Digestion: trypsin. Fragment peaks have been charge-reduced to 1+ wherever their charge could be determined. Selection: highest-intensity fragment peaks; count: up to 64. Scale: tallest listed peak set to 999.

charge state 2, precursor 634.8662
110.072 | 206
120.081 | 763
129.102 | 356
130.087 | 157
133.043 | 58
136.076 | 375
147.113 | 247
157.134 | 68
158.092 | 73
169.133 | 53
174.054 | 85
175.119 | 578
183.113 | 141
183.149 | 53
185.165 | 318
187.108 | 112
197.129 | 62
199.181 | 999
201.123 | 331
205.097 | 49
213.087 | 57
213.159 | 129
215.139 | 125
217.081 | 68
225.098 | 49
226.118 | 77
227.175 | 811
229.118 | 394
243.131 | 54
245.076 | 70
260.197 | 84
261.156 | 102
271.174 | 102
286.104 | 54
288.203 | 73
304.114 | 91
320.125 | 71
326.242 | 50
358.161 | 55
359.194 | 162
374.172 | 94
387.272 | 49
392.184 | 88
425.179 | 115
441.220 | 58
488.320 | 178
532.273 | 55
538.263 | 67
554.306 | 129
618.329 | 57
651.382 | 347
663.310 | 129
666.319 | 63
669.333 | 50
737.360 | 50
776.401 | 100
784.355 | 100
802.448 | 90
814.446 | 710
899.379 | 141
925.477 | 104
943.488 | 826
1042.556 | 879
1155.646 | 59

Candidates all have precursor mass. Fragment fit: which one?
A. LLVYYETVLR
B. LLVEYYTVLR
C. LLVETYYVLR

Chosen: B (LLVEYYTVLR). b and y ions matched: 9 for A, 11 for B and 9 for C.

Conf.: very high
Matched peaks: 175.119 y1 | 288.203 y2 | 387.272 y3 | 488.320 y4 | 651.382 y5 | 814.446 y6 | 943.488 y7 | 1042.556 y8 | 1155.646 y9 | 227.175 b2 | 326.242 b3 | 158.092 y1-NH3 | 271.174 y2-NH3 | 925.477 y7-H2O | 199.181 a2 | 183.113 int. TV-H2O | 185.165 int. LV-CO | 201.123 int. TV | 213.159 int. LV | 229.118 int. VE | 374.172 int. VEY-H2O | 392.184 int. VEY | 136.076 immonium Y